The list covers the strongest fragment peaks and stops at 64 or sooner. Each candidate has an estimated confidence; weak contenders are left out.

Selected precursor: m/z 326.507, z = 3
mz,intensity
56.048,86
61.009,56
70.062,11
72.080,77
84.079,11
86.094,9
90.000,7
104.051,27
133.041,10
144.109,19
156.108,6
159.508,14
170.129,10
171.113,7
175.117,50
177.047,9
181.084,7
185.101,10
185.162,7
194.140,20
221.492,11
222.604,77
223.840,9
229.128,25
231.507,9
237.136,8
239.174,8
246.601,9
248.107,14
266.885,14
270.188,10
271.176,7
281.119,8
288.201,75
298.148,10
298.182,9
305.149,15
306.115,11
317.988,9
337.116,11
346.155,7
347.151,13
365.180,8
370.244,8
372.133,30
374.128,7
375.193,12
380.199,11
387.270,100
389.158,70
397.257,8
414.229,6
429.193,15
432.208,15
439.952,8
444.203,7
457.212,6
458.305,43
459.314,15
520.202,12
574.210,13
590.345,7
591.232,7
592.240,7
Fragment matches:
72.080 V immonium
86.094 L/I immonium
104.051 M immonium
133.041 C(cam) immonium
144.109 a1+
171.113 internal-AV
175.117 y1+
194.140 y3++
229.128 b2+
270.188 y2-H2O+
271.176 y2-NH3+
288.201 y2+
370.244 y3-NH3+
372.133 b3-NH3+
375.193 y6++
387.270 y3+
389.158 b3+
458.305 y4+
520.202 b4+
574.210 b5-NH3+
591.232 b5+
Candidates, best first:
  K[Carbamyl]GC[Carbamidomethyl]MAVIR | 0.75
  [Carbamyl]-KGC[Carbamidomethyl]MAVIR | 0.10
Localization is not certain.
From protein: Copper-containing nitrite reductase (aniA, I3R6L2); Location: 337-344; Species: Haloferax mediterranei

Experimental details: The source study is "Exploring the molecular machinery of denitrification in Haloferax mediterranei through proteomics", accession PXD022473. Sample species: Haloferax mediterranei ATCC 33500. The proteins underwent trypsin digestion. Method used for fragmentation: CID.